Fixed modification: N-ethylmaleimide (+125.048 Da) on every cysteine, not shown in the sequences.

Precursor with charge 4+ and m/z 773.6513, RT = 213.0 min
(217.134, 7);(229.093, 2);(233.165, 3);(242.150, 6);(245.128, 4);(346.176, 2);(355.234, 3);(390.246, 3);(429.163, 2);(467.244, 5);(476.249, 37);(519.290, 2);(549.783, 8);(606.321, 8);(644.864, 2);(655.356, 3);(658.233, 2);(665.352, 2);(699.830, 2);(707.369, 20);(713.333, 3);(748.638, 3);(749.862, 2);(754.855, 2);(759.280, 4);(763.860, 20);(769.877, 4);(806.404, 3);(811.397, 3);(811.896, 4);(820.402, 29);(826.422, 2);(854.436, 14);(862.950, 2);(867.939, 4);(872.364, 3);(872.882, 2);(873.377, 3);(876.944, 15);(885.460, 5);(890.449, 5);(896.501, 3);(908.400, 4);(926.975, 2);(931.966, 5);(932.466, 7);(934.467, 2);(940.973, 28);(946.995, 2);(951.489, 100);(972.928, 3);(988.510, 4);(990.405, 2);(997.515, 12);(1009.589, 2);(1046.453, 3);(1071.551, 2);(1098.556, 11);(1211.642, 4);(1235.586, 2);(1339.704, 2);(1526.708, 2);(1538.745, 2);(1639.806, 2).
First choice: TPSEDNDILLHYQILQLFPFTSESKR
Estimated confidence: 0.99
Mods: none
Chemical formula: C140H215N35O44
Peak labels:
(217.134, 7) (internal FP-CO);(229.093, 2) (?);(233.165, 3) (?);(242.150, 6) (internal QI);(245.128, 4) (internal FP);(346.176, 2) (internal PFT);(355.234, 3) (internal QIL);(390.246, 3) (y3);(429.163, 2) (internal PSED);(467.244, 5) (y8-H2O^2+);(476.249, 37) (y8^2+);(519.290, 2) (y4);(549.783, 8) (y9^2+);(606.321, 8) (y5);(644.864, 2) (?);(655.356, 3) (?);(658.233, 2) (internal PSEDND);(665.352, 2) (y16^3+);(699.830, 2) (b12^2+);(707.369, 20) (y6);(713.333, 3) (?);(748.638, 3) (?);(749.862, 2) (?);(754.855, 2) (b13-H2O^2+);(759.280, 4) (b7);(763.860, 20) (b13^2+);(769.877, 4) (?);(806.404, 3) (?);(811.397, 3) (b14-H2O^2+);(811.896, 4) (b14-NH3^2+);(820.402, 29) (b14^2+);(826.422, 2) (?);(854.436, 14) (y7);(862.950, 2) (?);(867.939, 4) (b15-H2O^2+);(872.364, 3) (b8);(872.882, 2) (?);(873.377, 3) (?);(876.944, 15) (b15^2+);(885.460, 5) (?);(890.449, 5) (?);(896.501, 3) (?);(908.400, 4) (?);(926.975, 2) (?);(931.966, 5) (b16-H2O^2+);(932.466, 7) (b16-NH3^2+);(934.467, 2) (y8-NH3);(940.973, 28) (b16^2+);(946.995, 2) (?);(951.489, 100) (y8);(972.928, 3) (?);(988.510, 4) (b17-H2O^2+);(990.405, 2) (?);(997.515, 12) (b17^2+);(1009.589, 2) (?);(1046.453, 3) (?);(1071.551, 2) (?);(1098.556, 11) (y9);(1211.642, 4) (y10);(1235.586, 2) (b11);(1339.704, 2) (y11);(1526.708, 2) (b13);(1538.745, 2) (?);(1639.806, 2) (b14).

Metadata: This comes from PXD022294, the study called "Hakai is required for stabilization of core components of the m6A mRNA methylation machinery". The specimen is from Drosophila melanogaster. Sample details: strain: S2R+; material: cells; genotype: control knockdown (lacZ dsRNA). Enzyme: trypsin. Instrument and fragmentation method: Q Exactive Plus, HCD.